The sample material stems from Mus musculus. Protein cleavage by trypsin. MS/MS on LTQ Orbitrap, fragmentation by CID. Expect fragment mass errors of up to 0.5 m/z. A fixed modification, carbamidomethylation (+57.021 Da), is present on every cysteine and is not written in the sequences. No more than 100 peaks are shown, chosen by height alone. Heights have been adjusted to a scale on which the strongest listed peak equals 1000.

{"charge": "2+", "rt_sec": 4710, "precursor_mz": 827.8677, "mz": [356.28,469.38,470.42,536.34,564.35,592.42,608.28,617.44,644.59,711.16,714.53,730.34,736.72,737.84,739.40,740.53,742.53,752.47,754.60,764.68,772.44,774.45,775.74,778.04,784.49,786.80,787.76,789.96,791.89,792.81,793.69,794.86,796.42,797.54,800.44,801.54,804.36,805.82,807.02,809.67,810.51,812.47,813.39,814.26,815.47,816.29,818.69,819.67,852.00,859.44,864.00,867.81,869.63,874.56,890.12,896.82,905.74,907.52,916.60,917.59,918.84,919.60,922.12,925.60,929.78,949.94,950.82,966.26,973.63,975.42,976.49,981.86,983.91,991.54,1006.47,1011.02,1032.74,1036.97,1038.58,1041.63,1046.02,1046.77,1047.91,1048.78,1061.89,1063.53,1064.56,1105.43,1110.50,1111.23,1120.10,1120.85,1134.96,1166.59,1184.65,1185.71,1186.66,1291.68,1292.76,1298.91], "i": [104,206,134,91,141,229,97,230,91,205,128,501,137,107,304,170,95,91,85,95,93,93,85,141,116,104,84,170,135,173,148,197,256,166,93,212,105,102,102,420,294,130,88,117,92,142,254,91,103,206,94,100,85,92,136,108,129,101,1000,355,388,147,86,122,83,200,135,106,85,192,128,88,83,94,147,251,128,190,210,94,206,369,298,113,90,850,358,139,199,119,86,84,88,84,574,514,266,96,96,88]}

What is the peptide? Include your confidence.
YAEDIFGELFNEAH, 99%

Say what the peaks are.
y3 (356.28); y5 (617.44); y6 (730.34); y7 (859.44); y8 (916.60); y9 (1063.53); y11 (1291.68); b5 (592.42); b6 (739.40); b7 (796.42); b8 (925.60); b9 (1038.58); b8-H2O (907.52); a5 (564.35); b6 M+1 (740.53); b7 M+1 (797.54); y8 M+1 (917.59); y9 M+1 (1064.56); y11 M+1 (1292.76)

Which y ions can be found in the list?
y3, y5, y6, y7, y8, y9 and y11.

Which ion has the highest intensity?
Peak m/z 916.60 -> y8: the last 8 residues (GELFNEAH), charge 1+.

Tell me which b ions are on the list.
b5, b6, b7, b8 and b9.